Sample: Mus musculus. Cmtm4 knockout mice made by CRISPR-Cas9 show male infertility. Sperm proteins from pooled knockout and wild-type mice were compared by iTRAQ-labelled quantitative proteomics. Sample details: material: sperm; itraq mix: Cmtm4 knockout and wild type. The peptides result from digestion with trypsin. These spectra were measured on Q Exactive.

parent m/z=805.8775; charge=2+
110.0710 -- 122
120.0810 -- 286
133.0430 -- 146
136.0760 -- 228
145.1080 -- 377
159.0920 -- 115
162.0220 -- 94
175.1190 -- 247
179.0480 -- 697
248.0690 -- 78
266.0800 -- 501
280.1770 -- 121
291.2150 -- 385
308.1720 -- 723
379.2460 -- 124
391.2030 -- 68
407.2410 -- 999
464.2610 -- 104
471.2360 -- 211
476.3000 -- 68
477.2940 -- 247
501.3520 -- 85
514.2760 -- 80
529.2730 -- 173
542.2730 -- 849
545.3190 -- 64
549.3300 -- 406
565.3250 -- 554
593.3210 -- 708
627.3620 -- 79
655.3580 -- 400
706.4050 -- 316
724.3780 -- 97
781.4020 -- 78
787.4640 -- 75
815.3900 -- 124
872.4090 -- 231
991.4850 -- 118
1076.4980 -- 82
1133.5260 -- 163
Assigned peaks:
ion	m/z
y(1)	179.0480
y(2)	266.0800
b(1)	308.1720
b(2)	471.2360
b(3)	542.2730
b(4)	655.3580
b(5)	815.3900
b(6)	872.4090
b(8)	1076.4980
b(9)	1133.5260
y(2)-H2O	248.0690
a(1)	280.1770
a(3)	514.2760
a(4)	627.3620
imm. F	120.0810
imm. C(cam)	133.0430
imm. Y	136.0760
tag ion	145.1080
Call: (+144.10)-YYALC(+57.02)GFGGVLSC(+57.02)
Estimated probability: 0.99
Mods: an iTRAQ 4-plex tag on the N-terminus, carbamidomethylation on C5 and carbamidomethylation on C13
Molecular formula: C70[13C]3H107N16[15N]O20S2
Monoisotopic mass: 1609.7391 Da
Share of listed intensity explained: 51%
Cleavages seen: 10 of 12
From protein: Solute carrier family 25 member 3 (Slc25a3, Q8VEM8)
Location: 59-71
Taxon: Mus musculus
Neutral mass: 1609.740 Da